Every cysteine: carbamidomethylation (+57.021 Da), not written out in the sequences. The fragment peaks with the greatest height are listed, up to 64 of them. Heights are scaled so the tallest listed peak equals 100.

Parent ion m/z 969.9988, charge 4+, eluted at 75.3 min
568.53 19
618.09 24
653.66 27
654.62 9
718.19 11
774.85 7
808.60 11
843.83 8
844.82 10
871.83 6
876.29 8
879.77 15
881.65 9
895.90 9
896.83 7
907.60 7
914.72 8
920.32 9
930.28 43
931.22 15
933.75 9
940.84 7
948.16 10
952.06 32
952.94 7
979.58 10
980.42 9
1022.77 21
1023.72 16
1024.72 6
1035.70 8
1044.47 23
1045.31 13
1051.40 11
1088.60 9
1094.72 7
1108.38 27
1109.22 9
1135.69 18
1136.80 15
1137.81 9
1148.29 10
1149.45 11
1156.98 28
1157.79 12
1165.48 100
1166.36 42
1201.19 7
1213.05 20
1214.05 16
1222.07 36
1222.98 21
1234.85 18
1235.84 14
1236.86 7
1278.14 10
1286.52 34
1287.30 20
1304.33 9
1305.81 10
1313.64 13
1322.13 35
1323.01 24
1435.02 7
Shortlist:
* VPTPNVSLVDLVAELNQ[Deamidated]EVTAEEVNAALKEAAEGDLK: very weak
* VPTPNVSLVDLVAELN[Deamidated]QEVTAEEVNAALKEAAEGDLK: very weak
* VPTPNVSLVDLVAELNQEVTAEEVN[Deamidated]AALKEAAEGDLK: very weak
Positional isomers that this scan does not fully resolve.
Fragment ions, assuming the first:
y(19)^3 or b(13)^2: 653.66
b(8): 808.60
y(17)^2 or a(9): 879.77
b(9): 907.60
y(18)^2: 930.28
y(19)^2: 979.58
b(10): 1022.77
b(10)+i: 1023.72
y(20)^2: 1044.47
b(11): 1135.69
b(11)+i: 1136.80
y(22)^2: 1165.48
y(23)^2: 1222.07
b(12): 1234.85
b(12)+i: 1235.84
y(24)^2: 1286.52
b(13): 1305.81
y(25)^2: 1322.13
b(14): 1435.02

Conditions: The biological source of the sample is Bacillus subtilis subsp. subtilis str. 168. Experimental condition: strain: 168 trp+; material: cells (intracellular proteins); extract: Arg-C digest; method: LTQ Orbitrap Elite, CID. The method of fragmentation was CID. Fragment tolerance: 0.5 m/z.